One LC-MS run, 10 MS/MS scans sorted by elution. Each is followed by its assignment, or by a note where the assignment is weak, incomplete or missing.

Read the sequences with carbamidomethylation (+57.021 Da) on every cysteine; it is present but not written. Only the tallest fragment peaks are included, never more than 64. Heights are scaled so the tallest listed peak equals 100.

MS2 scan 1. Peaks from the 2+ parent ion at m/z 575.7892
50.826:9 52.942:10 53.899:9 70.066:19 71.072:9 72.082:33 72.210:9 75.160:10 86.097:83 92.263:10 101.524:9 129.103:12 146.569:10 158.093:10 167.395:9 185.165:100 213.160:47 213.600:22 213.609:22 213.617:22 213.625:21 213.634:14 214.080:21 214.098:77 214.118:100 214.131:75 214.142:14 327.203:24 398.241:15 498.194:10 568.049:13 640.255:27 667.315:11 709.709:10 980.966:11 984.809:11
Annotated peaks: y5 at 640.255 | b2 +LV at 213.160 | b3 +N at 327.203 | b4 +A at 398.241 | y1-NH3 at 158.093 | y2-H2O at 214.131 | a2 at 185.165 | imm V at 72.082 | imm L/I at 86.097
Likeliest peptide: LVNALM[Oxidation]M[Oxidation]NGR
Confidence: fairly high
PTMs: oxidation on M6 and oxidation on M7; Cleavages seen: 4 of 9; Protein match: Small subunit ribosomal protein S5 (CNAG_01990, J9VZS2)

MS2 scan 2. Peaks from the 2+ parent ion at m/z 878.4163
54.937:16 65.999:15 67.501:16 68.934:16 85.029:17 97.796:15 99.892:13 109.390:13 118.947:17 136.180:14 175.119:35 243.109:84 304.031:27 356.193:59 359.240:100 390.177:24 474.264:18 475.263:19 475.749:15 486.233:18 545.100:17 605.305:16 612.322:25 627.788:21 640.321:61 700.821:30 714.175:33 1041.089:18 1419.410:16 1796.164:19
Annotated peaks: y1 +R at 175.119 | y3 +AI at 359.240 | y4 +D at 474.264 | y5 +M at 605.305 | y12++ at 700.821 | b3 +GNA at 243.109 | b4 +I at 356.193 | b6 +FH at 640.321 | b5-NH3 at 486.233 | a6 at 612.322
Likeliest peptide: GNAIFHGDTTHMDAIR
Confidence: fairly high
PTMs: none; Cleavages seen: 7 of 15; Protein match: 2,3-bisphosphoglycerate-independent phosphoglycerate mutase (CNAG_06900, J9VL33)

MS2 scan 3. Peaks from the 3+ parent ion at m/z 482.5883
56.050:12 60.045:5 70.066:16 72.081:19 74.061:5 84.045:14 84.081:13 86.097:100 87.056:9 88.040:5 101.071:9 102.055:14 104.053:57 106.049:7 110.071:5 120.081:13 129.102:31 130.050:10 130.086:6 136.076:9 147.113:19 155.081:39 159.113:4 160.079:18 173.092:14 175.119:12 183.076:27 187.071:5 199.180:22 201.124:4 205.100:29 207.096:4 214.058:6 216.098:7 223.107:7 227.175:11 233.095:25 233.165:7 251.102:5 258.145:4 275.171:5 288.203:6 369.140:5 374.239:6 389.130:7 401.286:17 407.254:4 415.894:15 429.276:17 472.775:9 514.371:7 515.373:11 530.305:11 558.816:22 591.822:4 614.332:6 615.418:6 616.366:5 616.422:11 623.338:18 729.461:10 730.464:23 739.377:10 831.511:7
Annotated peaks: y1 +K at 147.113 | y1++ at 74.061 | y2 +Q at 275.171 | y3 +V at 374.239 | y5 +EL at 616.366 | y7++ +LK at 429.276 | y9++ +SD at 530.305 | y10++ +G at 558.816 | y11++ +E at 623.338 | y11+++ at 415.894 | y1-H2O at 129.102 | y1-NH3 at 130.086 | y2-NH3 at 258.145 | y11-H2O++ at 614.332 | b2-H2O at 183.076 | b4-H2O at 369.140 | a1 at 102.055 | a2 at 173.092 | int EGSD at 389.130 | imm S at 60.045 | imm V at 72.081 | imm E-H2O at 84.045 | imm K-NH3 at 84.081 | imm L/I at 86.097 | imm D at 88.040 | imm Q at 101.071
Likeliest peptide: EAEGSDLKELVQK
Confidence: high
PTMs: none; Cleavages seen: 8 of 12; Protein match: Small ribosomal subunit protein eS1 (RPS1, J9VLP5)
Another precursor seems to contribute: MTNTIIIR (2+, m/z 481.28): y1 at 175.119 | b2 at 233.095 | y2 at 288.203 | y3 at 401.286 | y4 at 514.371 | y5 at 615.418 | y6 at 729.461

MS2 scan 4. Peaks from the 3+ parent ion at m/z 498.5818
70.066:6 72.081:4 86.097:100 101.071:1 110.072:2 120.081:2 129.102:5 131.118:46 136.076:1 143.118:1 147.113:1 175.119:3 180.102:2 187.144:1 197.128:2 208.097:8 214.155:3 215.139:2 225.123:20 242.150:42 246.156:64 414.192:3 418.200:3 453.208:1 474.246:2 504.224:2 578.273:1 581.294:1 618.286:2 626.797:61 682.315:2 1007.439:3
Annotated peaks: y1 +R at 175.119 | y2 +A at 246.156 | y9++ at 578.273 | y10++ +P at 626.797 | y10+++ at 418.200 | b2 +LQ at 242.150 | y10-NH3++ at 618.286 | y11-NH3++ at 682.315 | b2-NH3 at 225.123 | a2 at 214.155 | int PCR at 414.192 | imm P at 70.066 | imm L/I at 86.097 | imm Q at 101.071 | imm F at 120.081
Likeliest peptide: LQPCRPSFFDAR
Confidence: fairly high
PTMs: only the fixed ones; Cleavages seen: 4 of 11; Protein match: Extracellular metalloproteinase (CNAG_04735, J9VXZ9)

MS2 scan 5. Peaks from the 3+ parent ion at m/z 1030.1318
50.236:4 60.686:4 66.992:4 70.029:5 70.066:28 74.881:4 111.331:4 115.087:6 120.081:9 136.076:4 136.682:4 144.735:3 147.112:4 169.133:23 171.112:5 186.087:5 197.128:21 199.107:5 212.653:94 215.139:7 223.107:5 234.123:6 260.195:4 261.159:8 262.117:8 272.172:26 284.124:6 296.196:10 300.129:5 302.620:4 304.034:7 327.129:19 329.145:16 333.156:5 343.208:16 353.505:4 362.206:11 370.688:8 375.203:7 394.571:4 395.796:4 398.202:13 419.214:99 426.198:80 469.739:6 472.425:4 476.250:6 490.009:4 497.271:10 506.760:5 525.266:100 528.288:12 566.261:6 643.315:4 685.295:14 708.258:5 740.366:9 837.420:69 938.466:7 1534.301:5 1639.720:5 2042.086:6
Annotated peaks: y2 +PR at 272.172 | y3 +A at 343.208 | y5 +GQ at 528.288 | y6 +D at 643.315 | y7 +P at 740.366 | y7++ at 370.688 | y8 +P at 837.420 | y8++ at 419.214 | y9 +T at 938.466 | y9++ at 469.739 | b4 at 327.129 | b5 +V at 426.198 | b6 +V at 525.266 | b7 +C at 685.295 | a5 at 398.202 | a6 at 497.271 | int PV-CO at 169.133 | int TP-CO at 171.112 | int NA at 186.087 | int PV at 197.128 | int TP at 199.107 | int LT at 215.139 | int NF-CO at 234.123 | int FL at 261.159 | int NF at 262.117 | int PVV at 296.196 | int NNA at 300.129 | int ANF at 333.156 | int FLT at 362.206 | int NFL at 375.203 | int NFLT at 476.250 | imm P at 70.066 | imm F at 120.081 | imm Y at 136.076
Likeliest peptide: GGDPVVCNAQDGSGYNNANFLTPPDGQAPR
Confidence: fairly high
PTMs: only the fixed ones; Cleavages seen: 11 of 29; Protein match: Extracellular metalloproteinase (CNAG_04735, J9VXZ9)

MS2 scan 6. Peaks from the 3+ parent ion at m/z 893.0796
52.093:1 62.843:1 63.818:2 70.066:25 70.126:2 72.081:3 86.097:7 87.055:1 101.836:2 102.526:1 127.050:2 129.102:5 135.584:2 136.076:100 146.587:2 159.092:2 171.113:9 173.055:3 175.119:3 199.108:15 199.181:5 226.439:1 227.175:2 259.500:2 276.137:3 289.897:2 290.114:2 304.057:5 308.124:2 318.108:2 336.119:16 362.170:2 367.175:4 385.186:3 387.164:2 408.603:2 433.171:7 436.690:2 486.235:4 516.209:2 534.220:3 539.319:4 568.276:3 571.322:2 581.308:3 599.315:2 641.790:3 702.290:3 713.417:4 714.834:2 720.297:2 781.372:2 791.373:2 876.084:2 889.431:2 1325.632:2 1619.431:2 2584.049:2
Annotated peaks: y1 +R at 175.119 | y9++ at 568.276 | y10++ +M[Oxidation] at 641.790 | y19+++ at 781.372 | b2 +GD at 173.055 | b3 +Y at 336.119 | b4 +P at 433.171 | b5 +T at 534.220 | b6 +W at 720.297 | b3-H2O at 318.108 | b5-H2O at 516.209 | b6-H2O at 702.290 | a3 at 308.124 | int PT-CO at 171.113 | int PT at 199.108 | int M[Oxidation]K at 276.137 | int YPT at 362.170 | int PTW-H2O at 367.175 | int PTW at 385.186 | int PTWT at 486.235 | int PTWTL at 599.315 | imm P at 70.066 | imm V at 72.081 | imm L/I at 86.097 | imm N at 87.055 | imm Y at 136.076 | imm W at 159.092
Likeliest peptide: GDYPTWTLYAQVM[Oxidation]KPEEAENYR
Confidence: fairly high
PTMs: oxidation on M13; Cleavages seen: 8 of 21; Protein match: Catalase (CNAG_05256, J9VJW0)

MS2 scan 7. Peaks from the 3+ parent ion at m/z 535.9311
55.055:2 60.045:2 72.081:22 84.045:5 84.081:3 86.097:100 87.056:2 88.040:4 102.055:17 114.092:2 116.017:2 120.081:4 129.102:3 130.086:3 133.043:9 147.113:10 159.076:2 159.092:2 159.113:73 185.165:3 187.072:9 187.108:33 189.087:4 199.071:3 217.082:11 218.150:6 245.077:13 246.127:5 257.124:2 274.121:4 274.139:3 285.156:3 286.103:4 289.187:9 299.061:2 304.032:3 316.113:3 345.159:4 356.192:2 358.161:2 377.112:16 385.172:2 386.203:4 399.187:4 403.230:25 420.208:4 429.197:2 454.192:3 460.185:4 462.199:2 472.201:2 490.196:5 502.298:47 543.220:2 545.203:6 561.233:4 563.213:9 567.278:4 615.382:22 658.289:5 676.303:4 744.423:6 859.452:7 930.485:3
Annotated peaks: y1 +K at 147.113 | y2 +A at 218.150 | y3 +A at 289.187 | y4 +N at 403.230 | y5 +V at 502.298 | y6 +L at 615.382 | y7 +E at 744.423 | y8 +D at 859.452 | y9 +A at 930.485 | b2 +SV at 187.108 | b3 +S at 274.139 | b5 +EC at 563.213 | b6 +L at 676.303 | y1-H2O at 129.102 | y1-NH3 at 130.086 | y4-NH3 at 386.203 | b4-H2O at 385.172 | b5-H2O at 545.203 | b6-H2O at 658.289 | a1 at 60.045 | a2 at 159.113 | int AD-CO at 159.076 | int AD at 187.072 | int SE-CO at 189.087 | int SE-H2O at 199.071 | int SE at 217.082 | int DE at 245.077 | int CL-CO at 246.127 | int NAA at 257.124 | int CL at 274.121 | int VNA at 285.156 | int ADE at 316.113 | int CLA at 345.159 | int VNAA at 356.192 | int DEL at 358.161 | int SEC at 377.112 | int LADE at 429.197 | int CLAD at 460.185 | int SECL at 490.196 | imm V at 72.081 | imm E-H2O at 84.045 | imm K-NH3 at 84.081 | imm L/I at 86.097 | imm N at 87.056 | imm D at 88.040 | imm E at 102.055 | imm C(cam) at 133.043
Likeliest peptide: SVSECLADELVNAAK
Confidence: high
PTMs: only the fixed ones; Cleavages seen: 12 of 14; Protein match: Small subunit ribosomal protein S5 (CNAG_01990, J9VZS2)

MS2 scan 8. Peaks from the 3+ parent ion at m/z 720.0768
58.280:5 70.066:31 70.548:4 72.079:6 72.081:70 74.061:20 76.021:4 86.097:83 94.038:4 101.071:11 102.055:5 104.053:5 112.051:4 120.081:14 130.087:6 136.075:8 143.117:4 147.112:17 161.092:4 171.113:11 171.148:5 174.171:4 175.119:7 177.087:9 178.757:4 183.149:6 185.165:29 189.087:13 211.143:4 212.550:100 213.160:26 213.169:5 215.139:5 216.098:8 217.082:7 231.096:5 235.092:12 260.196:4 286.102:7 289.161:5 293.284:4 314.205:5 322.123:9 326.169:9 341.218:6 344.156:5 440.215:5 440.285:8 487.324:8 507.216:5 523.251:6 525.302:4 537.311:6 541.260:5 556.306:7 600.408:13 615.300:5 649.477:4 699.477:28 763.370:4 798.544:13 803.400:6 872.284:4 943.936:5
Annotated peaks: y1 +K at 147.112 | y1++ at 74.061 | y2 +I at 260.196 | y4 +NL at 487.324 | y5 +L at 600.408 | y6 +V at 699.477 | y7 +V at 798.544 | b2 +LV at 213.160 | b3 +T at 314.205 | b5 +NQ at 556.306 | y1-NH3 at 130.087 | b7-NH3 at 803.400 | a2 at 185.165 | int PL-CO at 183.149 | int PL at 211.143 | int TN at 216.098 | int PLD at 326.169 | int LNL at 341.218 | int TNQ at 344.156 | int PLDN at 440.215 | int VLNL at 440.285 | int TNQY at 507.216 | int PLDNT at 541.260 | imm P at 70.066 | imm V at 72.081 | imm L/I at 86.097 | imm Q at 101.071 | imm Y at 136.075
Likeliest peptide: LVTNQYTPLDNTVVLNLIK
Confidence: high
PTMs: none; Cleavages seen: 9 of 18; Protein match: NEDD8-activating enzyme E1 regulatory subunit (CNAG_06219, J9VVH1)

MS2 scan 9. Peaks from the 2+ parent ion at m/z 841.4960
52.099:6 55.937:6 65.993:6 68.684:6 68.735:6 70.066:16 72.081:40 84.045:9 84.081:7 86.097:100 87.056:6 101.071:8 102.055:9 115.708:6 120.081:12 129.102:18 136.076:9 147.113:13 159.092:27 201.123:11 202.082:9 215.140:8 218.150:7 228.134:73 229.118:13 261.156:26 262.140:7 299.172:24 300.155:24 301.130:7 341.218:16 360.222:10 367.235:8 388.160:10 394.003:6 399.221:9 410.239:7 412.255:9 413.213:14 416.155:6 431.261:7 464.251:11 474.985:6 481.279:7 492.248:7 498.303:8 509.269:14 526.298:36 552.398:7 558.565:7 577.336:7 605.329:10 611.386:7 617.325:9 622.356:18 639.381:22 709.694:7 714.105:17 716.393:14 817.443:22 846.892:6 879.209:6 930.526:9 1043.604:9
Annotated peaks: y1 +K at 147.113 | y3 +GG at 261.156 | y4 +V at 360.222 | y5 +A at 431.261 | y7 +DA at 617.325 | y8 +V at 716.393 | y9 +T at 817.443 | y10 +L at 930.526 | y11 +L at 1043.604 | b2 +LN at 228.134 | b3 +L at 341.218 | b5 +NA at 526.298 | b6 +I at 639.381 | y1-H2O at 129.102 | b5-NH3 at 509.269 | b6-NH3 at 622.356 | a5 at 498.303 | a6 at 611.386 | int TV at 201.123 | int LT at 215.140 | int LNA at 299.172 | int LNAI at 412.255 | int NLNA at 413.213 | imm V at 72.081 | imm K-NH3 at 84.081 | imm L/I at 86.097 | imm N at 87.056
Likeliest peptide: LNLNAILLTVDAAVGGK
Confidence: high
PTMs: none; Cleavages seen: 12 of 16; Protein match: L-lactate dehydrogenase (CNAG_03663, J9VGA2)

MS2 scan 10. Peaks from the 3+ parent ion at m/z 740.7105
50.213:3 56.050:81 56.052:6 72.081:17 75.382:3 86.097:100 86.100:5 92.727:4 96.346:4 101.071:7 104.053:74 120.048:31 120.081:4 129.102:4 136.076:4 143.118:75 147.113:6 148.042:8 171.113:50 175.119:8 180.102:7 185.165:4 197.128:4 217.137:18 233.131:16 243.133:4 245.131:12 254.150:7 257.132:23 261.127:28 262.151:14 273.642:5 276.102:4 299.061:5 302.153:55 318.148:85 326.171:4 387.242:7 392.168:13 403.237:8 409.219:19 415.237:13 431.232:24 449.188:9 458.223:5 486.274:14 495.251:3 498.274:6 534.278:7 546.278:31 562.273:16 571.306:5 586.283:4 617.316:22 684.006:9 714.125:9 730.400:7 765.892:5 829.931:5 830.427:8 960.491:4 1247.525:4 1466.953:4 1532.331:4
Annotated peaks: y1 +R at 175.119 | y2 +S at 262.151 | y3 +F at 409.219 | y4 +H at 546.278 | y4++ at 273.642 | y5 +A at 617.316 | y6 +L at 730.400 | y8 +ET at 960.491 | y13++ at 765.892 | y14++ +Q at 829.931 | y17+++ +MLM[Oxidation] at 684.006 | b2 +GL at 171.113 | b3 +M at 302.153 | b4 +L at 415.237 | b5 +M[Oxidation] at 562.273 | b5-CH4SO at 498.274 | a2 at 143.118 | a4 at 387.242 | a5 at 534.278 | int LM-CO at 217.137 | int LM[Oxidation]-CO at 233.131 | int IE at 243.133 | int LM at 245.131 | int LM[Oxidation] at 261.127 | int M[Oxidation]Q at 276.102 | int MLM[Oxidation] at 392.168 | int DTQL at 458.223 | imm L/I at 86.097 | imm Q at 101.071 | imm M at 104.053 | imm F at 120.081 | y14++ isotope at 830.427
Likeliest peptide: GLMLM[Oxidation]QDTQLIETLAHFSR
Confidence: medium
Also possible: GLM[Oxidation]LMQDTQLIETLAHFSR (very low)
These differ only in where the modification sits.
Protein match: Catalase (CNAG_05256, J9VJW0)

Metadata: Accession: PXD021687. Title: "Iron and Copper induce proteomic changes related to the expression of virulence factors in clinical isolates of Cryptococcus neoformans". The sample was prepared from Cryptococcus neoformans VNI. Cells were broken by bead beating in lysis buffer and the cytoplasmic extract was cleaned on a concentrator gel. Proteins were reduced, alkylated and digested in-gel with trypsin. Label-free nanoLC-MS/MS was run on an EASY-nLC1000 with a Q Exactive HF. The protease used was trypsin. Instrument = Q Exactive HF.